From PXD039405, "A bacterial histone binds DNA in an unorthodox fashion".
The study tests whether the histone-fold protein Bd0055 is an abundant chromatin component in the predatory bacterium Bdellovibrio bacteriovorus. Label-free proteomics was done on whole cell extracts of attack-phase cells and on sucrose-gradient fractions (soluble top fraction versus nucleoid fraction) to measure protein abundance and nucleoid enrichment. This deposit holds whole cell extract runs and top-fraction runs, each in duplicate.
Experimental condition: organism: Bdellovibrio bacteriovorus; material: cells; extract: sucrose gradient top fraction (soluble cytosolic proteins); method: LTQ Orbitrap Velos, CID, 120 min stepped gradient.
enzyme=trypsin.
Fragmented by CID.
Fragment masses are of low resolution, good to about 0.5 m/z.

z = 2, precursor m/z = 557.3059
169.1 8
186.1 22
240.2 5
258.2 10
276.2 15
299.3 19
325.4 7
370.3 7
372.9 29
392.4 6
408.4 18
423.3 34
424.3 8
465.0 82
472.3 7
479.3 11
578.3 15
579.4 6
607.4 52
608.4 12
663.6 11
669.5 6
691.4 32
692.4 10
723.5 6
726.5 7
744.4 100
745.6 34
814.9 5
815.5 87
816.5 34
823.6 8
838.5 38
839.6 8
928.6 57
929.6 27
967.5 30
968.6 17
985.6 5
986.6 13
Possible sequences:
  GQLAHAIFEK [0.70]
  GQLAHALFEK [0.25]
I/L variants: identical fragment masses.
Measured neutral mass: 1112.597 Da
Peak identities, taking the likeliest candidate:
169.1	b2-NH3
186.1	b2
258.2	y2-H2O
276.2	y2
299.3	b3
370.3	b4
372.9	y6^2
408.4	y7^2
423.3	y3
424.3	y3 13C
465.0	y8^2
479.3	a5
578.3	b6
579.4	b6 13C
607.4	y5
608.4	y5 13C
691.4	b7
692.4	b7 13C
726.5	y6-H2O
744.4	y6
745.6	y6 13C
815.5	y7
816.5	y7 13C
838.5	b8
839.6	b8 13C
928.6	y8
929.6	y8 13C
967.5	b9
968.6	b9 13C